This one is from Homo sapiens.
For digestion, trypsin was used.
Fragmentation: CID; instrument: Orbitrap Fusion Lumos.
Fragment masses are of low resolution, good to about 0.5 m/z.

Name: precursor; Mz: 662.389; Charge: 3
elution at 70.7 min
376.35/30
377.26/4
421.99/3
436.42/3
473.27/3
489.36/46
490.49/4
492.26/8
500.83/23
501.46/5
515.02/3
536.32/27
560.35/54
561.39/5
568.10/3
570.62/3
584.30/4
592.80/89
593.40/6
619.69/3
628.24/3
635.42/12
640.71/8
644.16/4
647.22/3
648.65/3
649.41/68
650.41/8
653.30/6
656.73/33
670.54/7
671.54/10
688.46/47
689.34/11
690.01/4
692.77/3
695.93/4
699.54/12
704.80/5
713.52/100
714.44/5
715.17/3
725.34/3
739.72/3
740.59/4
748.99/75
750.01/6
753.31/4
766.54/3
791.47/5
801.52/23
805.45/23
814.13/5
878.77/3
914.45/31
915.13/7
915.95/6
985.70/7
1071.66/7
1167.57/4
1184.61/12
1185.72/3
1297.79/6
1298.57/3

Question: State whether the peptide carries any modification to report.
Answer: Yep: a TMT 6/10/11-plex tag on the N-terminus and a TMT 6/10/11-plex tag on K13.

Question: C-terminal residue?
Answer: Lysine, symbol K.

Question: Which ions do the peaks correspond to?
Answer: y1 at 376.35, y1 13C at 377.26, y2 at 489.36, y2 13C at 490.49, b6 2+ at 500.83, b7 2+ at 536.32, y3 at 560.35, y3 13C at 561.39, b8 2+ at 592.80, b9 2+ at 649.41, parent-H2O 3+ at 656.73, y4-NH3 at 671.54, y4 at 688.46, y4 13C at 689.34, b10 2+ at 713.52, b11 2+ at 748.99, y5 at 801.52, y12 2+ at 814.13, y6 at 914.45, y7 at 985.70, b7 at 1071.66, b8-NH3 at 1167.57, b8 at 1184.61, b8 13C at 1185.72, b9 at 1297.79

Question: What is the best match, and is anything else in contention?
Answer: [TMT6plex]-ERNQNEALLQAIK[TMT6plex] (high, 99%)

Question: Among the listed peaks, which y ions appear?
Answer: y1, y2, y3, y4, y5, y6, y7 and y12.

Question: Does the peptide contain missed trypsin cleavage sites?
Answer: The missed-cleavage count is 1, with no cut after R2.